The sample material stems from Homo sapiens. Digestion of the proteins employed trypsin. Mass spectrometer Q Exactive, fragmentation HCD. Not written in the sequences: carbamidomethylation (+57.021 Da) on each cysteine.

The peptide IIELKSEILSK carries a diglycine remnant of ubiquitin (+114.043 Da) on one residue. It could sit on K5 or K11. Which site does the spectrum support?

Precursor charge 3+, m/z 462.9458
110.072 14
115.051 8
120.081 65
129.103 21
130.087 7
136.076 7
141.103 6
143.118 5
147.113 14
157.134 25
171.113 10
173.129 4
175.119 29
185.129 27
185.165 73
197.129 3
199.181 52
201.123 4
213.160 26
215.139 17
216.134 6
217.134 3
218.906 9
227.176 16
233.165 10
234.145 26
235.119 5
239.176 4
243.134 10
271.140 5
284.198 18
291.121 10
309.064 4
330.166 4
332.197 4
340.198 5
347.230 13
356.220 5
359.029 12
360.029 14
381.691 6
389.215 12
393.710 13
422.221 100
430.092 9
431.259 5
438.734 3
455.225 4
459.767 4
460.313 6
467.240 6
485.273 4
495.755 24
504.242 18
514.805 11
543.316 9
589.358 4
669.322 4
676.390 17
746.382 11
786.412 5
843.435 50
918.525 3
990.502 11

The modification resides on K5; written in full, IIELK[+114.0429]SEILSK. A fit to y1 at 147.113, y2 at 234.145 and y6 at 676.390 is obtained with K5 and not with K11.

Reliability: very high, 99%
Fragment annotation: 129.10: y1-18, 130.09: y1-17, 147.11: y1, 199.18: a2, 216.13: y2-18, 227.18: b2, 234.15: y2, 347.23: y3, 356.22: b3, 459.77: y7^2, 460.31: y4, 589.36: y5, 676.39: y6, 918.53: y7